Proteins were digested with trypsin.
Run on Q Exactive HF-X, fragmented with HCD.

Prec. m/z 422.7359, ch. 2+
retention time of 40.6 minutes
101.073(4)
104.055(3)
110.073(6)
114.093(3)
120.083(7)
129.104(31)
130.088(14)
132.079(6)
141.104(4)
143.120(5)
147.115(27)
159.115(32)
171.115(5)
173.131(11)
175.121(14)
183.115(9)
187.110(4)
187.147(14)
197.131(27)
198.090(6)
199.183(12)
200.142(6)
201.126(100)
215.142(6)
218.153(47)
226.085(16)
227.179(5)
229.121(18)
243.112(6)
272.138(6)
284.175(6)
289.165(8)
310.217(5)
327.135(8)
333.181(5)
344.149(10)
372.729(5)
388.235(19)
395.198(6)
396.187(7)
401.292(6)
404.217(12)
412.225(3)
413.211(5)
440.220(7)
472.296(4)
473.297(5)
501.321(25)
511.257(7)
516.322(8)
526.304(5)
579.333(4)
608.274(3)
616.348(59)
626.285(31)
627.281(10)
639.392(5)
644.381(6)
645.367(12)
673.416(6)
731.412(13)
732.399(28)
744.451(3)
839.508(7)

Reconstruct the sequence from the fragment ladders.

The 2+ precursor ion, m/z 422.7359, has neutral mass 843.457 Da.

y ladder (C-terminus first), start = water + proton (19.018):
y1 175.121: +156.103 = R
y2 289.165: +114.044 = N
y3 388.235: +99.070 = V
y4 501.321: +113.086 = L/I
y5 616.348: +115.027 = D
Step from the final y ion to the whole peptide (MH+): 228.12 = a gap consistent with D + L/I, or E + V

Beginning at a proton (1.007), read the b ions from the N-terminus:
b2 229.121: +228.114 = a gap consistent with D + L/I, or E + V
b3 344.149: +115.028 = D

What the steps support is (228.114 Da)DLVNR; they leave the rest open. I and L are not distinguished.

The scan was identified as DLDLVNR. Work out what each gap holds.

- DL: calculated 228.111, observed 228.114
Whole peptide: calculated 843.445 Da, measured 843.457.

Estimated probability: 99%
Ion assignments:
  175.121 y1
  289.165 y2
  388.235 y3
  501.321 y4
  616.348 y5
  229.121 b2
  344.149 b3
  272.138 y2-NH3
  201.126 a2